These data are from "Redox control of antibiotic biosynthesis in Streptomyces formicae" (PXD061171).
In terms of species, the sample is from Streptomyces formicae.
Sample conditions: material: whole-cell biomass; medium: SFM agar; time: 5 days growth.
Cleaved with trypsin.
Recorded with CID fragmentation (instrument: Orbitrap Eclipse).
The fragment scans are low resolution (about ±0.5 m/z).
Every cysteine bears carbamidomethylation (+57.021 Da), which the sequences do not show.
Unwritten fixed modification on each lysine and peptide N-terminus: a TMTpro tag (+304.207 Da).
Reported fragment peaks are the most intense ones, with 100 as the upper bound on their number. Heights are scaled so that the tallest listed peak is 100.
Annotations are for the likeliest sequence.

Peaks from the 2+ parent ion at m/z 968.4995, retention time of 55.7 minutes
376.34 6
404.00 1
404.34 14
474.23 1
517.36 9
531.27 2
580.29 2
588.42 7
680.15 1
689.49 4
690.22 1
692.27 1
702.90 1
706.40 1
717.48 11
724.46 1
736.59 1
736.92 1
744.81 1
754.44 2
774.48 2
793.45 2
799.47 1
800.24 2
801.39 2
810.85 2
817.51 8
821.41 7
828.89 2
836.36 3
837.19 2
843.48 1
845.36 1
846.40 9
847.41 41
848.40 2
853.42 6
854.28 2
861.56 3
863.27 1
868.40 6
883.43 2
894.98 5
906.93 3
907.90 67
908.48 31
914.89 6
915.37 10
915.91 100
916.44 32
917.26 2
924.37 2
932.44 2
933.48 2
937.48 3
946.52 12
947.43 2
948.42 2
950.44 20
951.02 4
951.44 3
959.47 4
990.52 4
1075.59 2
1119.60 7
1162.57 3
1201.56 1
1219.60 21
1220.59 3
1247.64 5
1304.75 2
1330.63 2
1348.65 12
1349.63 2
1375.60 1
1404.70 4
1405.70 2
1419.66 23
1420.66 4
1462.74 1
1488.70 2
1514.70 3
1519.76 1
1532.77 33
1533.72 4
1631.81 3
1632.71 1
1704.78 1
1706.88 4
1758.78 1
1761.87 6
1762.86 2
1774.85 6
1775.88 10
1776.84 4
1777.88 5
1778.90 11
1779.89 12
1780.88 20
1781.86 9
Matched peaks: y8 at 817.51, y9 +E at 946.52, y11 +SE at 1162.57, y12 +G at 1219.60, y13 +E at 1348.65, y14 +A at 1419.66, y15 +I at 1532.77, b1 +V at 404.34, b2 +I at 517.36, b3 +A at 588.42, b4 +E at 717.48, b5 +G at 774.48, b6 +S at 861.56, b7 +E at 990.52, b8 +E at 1119.60, b9 +Q at 1247.64, b10 +G at 1304.75, b12 +TG at 1462.74, b13 +G at 1519.76, b15 +LE at 1761.87, y15-18 at 1514.70, a1 at 376.34, prec-18^2+ at 959.47, y9 iso1 at 947.43, y12 iso1 at 1220.59, y13 iso1 at 1349.63, y14 iso1 at 1420.66, y15 iso1 at 1533.72, b15 iso1 at 1762.86
Match: VIAEGSEEQGTGGLER
Reliability: very strong
PTMs: only the fixed ones; Mass error: -1.3 ppm; Explained intensity: 29%; Bond coverage: 13 of 15; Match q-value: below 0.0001; Protein: Catalyzes the cleavage of p-aminobenzoyl-glutamate to p-aminobenzoate and glutamate, subunit A (KY5_0868, A0A291Q315); Stretches of unproven order: T11-G12, L14-E15